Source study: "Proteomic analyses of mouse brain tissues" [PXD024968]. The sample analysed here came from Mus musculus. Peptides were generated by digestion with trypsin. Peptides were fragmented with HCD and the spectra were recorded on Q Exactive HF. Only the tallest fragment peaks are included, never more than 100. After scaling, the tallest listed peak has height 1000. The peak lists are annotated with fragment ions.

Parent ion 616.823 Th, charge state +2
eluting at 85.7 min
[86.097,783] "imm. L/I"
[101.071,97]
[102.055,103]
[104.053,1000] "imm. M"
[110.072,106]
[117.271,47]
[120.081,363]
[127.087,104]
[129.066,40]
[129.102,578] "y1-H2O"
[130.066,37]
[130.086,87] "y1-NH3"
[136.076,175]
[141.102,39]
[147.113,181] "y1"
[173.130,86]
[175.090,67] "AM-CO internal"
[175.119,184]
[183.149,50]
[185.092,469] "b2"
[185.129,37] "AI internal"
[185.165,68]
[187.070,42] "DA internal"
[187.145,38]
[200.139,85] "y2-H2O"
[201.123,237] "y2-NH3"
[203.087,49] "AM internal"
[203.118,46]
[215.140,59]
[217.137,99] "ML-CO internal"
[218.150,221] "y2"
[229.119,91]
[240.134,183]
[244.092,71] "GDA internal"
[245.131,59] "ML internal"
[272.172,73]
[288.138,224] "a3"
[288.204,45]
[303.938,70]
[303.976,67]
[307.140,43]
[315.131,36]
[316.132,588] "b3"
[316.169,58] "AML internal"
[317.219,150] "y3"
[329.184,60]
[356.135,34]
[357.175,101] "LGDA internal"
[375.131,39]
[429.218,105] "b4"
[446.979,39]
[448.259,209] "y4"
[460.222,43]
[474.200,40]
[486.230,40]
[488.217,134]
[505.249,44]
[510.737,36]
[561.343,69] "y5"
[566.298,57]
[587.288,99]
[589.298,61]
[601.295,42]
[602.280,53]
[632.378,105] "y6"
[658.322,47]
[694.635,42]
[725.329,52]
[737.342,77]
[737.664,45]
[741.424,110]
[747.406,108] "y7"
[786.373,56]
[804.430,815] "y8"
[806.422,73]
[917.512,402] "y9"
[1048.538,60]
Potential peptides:
#1 (ac)-AAMLGDAIMVAK (confidence 99%)
PTMs: acetylation on the N-terminus
Chemical formula: C53H93N13O16S2
Matched intensity: 66%
Bond coverage: 10 of 11
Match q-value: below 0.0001
Protein match: Atypical kinase COQ8A, mitochondrial (Coq8a, Q60936)
Protein positions: 2-13
Observed mass: 1231.631 Da